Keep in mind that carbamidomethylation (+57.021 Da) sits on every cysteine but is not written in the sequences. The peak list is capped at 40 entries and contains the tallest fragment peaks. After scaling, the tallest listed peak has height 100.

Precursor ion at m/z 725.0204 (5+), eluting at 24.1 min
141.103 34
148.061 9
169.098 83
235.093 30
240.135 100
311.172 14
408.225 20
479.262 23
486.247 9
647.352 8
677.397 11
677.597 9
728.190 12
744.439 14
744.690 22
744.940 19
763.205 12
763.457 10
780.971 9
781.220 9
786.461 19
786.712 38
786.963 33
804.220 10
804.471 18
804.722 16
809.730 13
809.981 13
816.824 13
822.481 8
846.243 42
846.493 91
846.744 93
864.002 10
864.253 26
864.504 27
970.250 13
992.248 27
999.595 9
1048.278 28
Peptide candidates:
#1 PAAPAAPAPAEKTPVKKKARKSAGAAKRKASGPPVSE, 60%
Assigned peaks:
141.103	a(2)
148.061	y(1)
169.098	b(2)
235.093	y(2)
240.135	b(3)
311.172	int. AAPA
408.225	b(5)
479.262	b(6)
647.352	b(8)
804.471	b(17)-H2O++
816.824	y(24)+++
992.248	y(29)+++
1048.278	y(31)+++

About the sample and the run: Organism of origin: Homo sapiens. HA/SBP-tagged ACAD10 affinity-purified from HepG2 lysate with anti-HA or streptavidin beads; S-Trap digestion with trypsin/LysC; nano-LC reversed-phase C18 gradient; Orbitrap Fusion Lumos DDA with HCD, Orbitrap MS1/MS2; Proteome Discoverer Sequest search. Recorded for this sample: material: cell lysate affinity pull-down; extract: anti-HA pull-down. Instrument = Orbitrap Fusion Lumos; fragmentation = HCD.